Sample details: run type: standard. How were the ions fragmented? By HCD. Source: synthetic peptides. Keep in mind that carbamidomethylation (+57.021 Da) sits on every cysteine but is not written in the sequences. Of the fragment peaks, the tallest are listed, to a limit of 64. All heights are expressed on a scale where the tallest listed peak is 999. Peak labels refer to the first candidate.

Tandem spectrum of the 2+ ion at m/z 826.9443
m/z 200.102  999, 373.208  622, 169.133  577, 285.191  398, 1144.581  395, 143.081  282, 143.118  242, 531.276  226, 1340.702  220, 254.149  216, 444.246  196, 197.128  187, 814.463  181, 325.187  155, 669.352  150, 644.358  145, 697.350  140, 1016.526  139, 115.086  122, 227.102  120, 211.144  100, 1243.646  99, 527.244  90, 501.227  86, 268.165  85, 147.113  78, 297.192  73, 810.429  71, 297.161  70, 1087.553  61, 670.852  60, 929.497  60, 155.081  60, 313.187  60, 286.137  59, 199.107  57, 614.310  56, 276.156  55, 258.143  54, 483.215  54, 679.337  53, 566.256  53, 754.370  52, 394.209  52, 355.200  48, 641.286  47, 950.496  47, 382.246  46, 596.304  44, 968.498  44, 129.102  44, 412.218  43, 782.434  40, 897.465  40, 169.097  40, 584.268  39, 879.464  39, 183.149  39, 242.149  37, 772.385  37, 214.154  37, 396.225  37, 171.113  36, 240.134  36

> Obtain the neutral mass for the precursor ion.
Multiplying (m/z − 1.00728) by 2 gives a neutral mass of 1651.874 Da.

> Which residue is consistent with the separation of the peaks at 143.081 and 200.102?
Delta = 57.021; match: glycine (G) (residue mass 57.021).

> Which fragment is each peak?
y1 (147.113) | y2 (276.156) | y3 (373.208) | y4 (444.246) | y5 (531.276) | y6 (644.358) | y8 (814.463) | y9 (929.497) | y10 (1016.526) | y11 (1087.553) | y12 (1144.581) | y13 (1243.646) | y14 (1340.702) | y14^2+ (670.852) | b2 (143.081) | b3 (200.102) | b4 (313.187) | y1-H2O (129.102) | y2-H2O (258.143) | y3-H2O (355.200) | a2 (115.086) | a4 (285.191) | int. GL-CO (143.118) | int. AP (169.097) | int. PV-CO (169.133) | int. GL (171.113) | int. LP-CO (183.149) | int. PV (197.128) | int. PE-CO (199.107) | int. LP (211.144) | int. PE (227.102) | int. AGL (242.149) | int. PVG (254.149) | int. GLP (268.165) | int. DGL (286.137) | int. PVGA (325.187) | int. PVGAS (412.218) | int. PVGASD (527.244)

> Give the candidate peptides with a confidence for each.
  AAGLPVGASDGLLSAPEK [high, 99%]

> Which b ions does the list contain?
b2, b3 and b4.